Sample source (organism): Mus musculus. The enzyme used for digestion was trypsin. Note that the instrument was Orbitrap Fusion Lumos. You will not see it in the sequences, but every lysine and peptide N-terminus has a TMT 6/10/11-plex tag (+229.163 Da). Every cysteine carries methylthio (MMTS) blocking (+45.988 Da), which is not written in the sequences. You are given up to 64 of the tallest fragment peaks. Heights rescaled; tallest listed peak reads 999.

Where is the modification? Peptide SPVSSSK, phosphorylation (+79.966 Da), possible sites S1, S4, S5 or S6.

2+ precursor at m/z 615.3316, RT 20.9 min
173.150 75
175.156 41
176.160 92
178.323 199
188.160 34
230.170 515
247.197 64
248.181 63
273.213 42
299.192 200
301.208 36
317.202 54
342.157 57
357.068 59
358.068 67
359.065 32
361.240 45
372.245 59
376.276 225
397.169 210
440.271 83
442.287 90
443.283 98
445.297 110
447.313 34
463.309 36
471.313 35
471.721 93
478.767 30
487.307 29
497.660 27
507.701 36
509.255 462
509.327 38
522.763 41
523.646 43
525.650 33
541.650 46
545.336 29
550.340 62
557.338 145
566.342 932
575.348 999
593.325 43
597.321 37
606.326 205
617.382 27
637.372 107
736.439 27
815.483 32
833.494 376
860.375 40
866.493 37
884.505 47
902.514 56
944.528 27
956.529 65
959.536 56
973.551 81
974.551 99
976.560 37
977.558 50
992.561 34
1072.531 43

Supporting ion data: b1+ at 397.169, y4+ at 637.372 and y6+ at 833.494. Fit: S1, not S4. On the basis of b1+ at 397.169, y4+ at 637.372 and y6+ at 833.494, the site that fits is S1, not S5. The assignment to S1 agrees with b1+ at 397.169, y4+ at 637.372 and y6+ at 833.494, while the assignment to S6 does not. Site assignment: S1 (S[+79.9663]PVSSSK).

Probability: 99%
Labelled peaks: cleaved tag = 230.170, y1+ = 376.276, b1+ = 397.169, y2-H2O+ = 445.297, y2+ = 463.309, y3+ = 550.340, precursor-H3PO4++ = 566.342, precursor-H2O++ = 606.326, y4+ = 637.372, y5+ = 736.439, y6-H2O+ = 815.483, y6+ = 833.494